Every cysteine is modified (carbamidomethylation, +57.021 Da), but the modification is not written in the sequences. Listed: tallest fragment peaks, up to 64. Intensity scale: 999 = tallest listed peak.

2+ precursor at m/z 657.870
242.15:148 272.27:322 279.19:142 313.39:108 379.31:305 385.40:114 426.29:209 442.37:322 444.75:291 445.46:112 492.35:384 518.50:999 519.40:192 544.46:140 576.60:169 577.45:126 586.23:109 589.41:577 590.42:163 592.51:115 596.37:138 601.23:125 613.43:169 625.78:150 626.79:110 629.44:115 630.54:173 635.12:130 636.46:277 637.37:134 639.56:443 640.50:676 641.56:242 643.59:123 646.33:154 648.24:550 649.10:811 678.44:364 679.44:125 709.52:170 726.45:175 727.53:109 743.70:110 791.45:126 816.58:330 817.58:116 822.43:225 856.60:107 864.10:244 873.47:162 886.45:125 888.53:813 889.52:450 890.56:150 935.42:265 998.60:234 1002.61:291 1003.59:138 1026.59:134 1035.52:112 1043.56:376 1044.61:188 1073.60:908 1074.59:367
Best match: IQAWNIFGLPR - very strong, 99%
Modifications: none | Monoisotopic mass: 1313.7244 Da | Matched intensity: 37% | Bonds covered: 8 of 10 | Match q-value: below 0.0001 | Precursor neutral mass: 1313.725 Da
Peak identities:
242.15 148 b2
272.27 322 y2
279.19 142 unassigned
313.39 108 b3
379.31 305 unassigned
385.40 114 y3
426.29 209 unassigned
442.37 322 y4
444.75 291 unassigned
445.46 112 unassigned
492.35 384 unassigned
518.50 999 unassigned
519.40 192 unassigned
544.46 140 unassigned
576.60 169 unassigned
577.45 126 unassigned
586.23 109 unassigned
589.41 577 y5
590.42 163 y5 iso1
592.51 115 unassigned
596.37 138 b5-17
601.23 125 unassigned
613.43 169 b5
625.78 150 unassigned
626.79 110 unassigned
629.44 115 unassigned
630.54 173 unassigned
635.12 130 unassigned
636.46 277 unassigned
637.37 134 unassigned
639.56 443 unassigned
640.50 676 unassigned
641.56 242 unassigned
643.59 123 unassigned
646.33 154 unassigned
648.24 550 unassigned
649.10 811 precursor-18^2+
678.44 364 unassigned
679.44 125 unassigned
709.52 170 unassigned
726.45 175 b6
727.53 109 unassigned
743.70 110 unassigned
791.45 126 unassigned
816.58 330 y7
817.58 116 y7 iso1
822.43 225 unassigned
856.60 107 unassigned
864.10 244 unassigned
873.47 162 b7
886.45 125 unassigned
888.53 813 unassigned
889.52 450 unassigned
890.56 150 unassigned
935.42 265 unassigned
998.60 234 unassigned
1002.61 291 y8
1003.59 138 y8 iso1
1026.59 134 b9-17
1035.52 112 unassigned
1043.56 376 b9
1044.61 188 b9 iso1
1073.60 908 y9
1074.59 367 y9 iso1

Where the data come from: Sample species: Magallana gigas. Conditions of this sample: material: gill mitochondria; extract: phosphoprotein-enriched mitochondrial proteins. The digest was prepared with trypsin. Fragment tolerance: 0.5 m/z.